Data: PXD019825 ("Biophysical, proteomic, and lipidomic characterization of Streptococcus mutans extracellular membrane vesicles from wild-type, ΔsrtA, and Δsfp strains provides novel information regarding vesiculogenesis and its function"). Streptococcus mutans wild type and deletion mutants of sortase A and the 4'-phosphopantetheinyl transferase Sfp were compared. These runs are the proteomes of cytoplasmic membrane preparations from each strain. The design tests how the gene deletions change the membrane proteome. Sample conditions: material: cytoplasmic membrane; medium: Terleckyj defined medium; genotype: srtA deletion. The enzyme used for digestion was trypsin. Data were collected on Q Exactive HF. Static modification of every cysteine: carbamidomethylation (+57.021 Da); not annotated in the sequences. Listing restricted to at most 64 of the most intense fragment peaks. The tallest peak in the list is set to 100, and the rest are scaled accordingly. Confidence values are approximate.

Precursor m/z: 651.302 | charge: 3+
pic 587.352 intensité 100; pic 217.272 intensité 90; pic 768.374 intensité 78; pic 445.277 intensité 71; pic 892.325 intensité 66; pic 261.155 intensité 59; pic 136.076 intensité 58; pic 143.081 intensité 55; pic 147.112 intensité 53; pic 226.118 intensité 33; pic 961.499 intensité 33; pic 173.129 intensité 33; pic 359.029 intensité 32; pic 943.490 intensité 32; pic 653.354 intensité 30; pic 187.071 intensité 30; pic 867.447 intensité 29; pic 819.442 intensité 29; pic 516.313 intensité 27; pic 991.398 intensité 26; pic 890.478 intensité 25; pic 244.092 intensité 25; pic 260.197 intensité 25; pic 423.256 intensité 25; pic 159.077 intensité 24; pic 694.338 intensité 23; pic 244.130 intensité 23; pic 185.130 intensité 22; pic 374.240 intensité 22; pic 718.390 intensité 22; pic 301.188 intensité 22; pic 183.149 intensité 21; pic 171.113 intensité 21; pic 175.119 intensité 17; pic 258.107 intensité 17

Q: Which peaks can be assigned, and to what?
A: 147.112 is y1 +K; 261.155 is y2 +N; 374.240 is y3 +L; 445.277 is y4 +A; 516.313 is y5 +A; 587.352 is y6 +A; 718.390 is y7 +M; 819.442 is y8 +T; 890.478 is y9 +A; 961.499 is y10 +A; 143.081 is b2 +AA; 258.107 is b3 +N[Deamidated]; 892.325 is b8; 991.398 is b9 +V; 244.130 is y2-NH3; 943.490 is y10-H2O; 159.077 is int AN[Deamidated]-CO; 171.113 is int VA; 185.130 is int AL; 187.071 is int AN[Deamidated]; 244.092 is int EN

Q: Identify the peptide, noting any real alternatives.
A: AAN[Deamidated]DFENEVAATMAAALNK
Confidence in the match: 90%
Could also be: AANDFEN[Deamidated]EVAATMAAALNK [10%]

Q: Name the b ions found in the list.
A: b2, b3, b8 and b9.

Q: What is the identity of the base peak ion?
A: m/z 587.352 is labelled y6, which refers to the last 6 residues (AAALNK), charge 1+.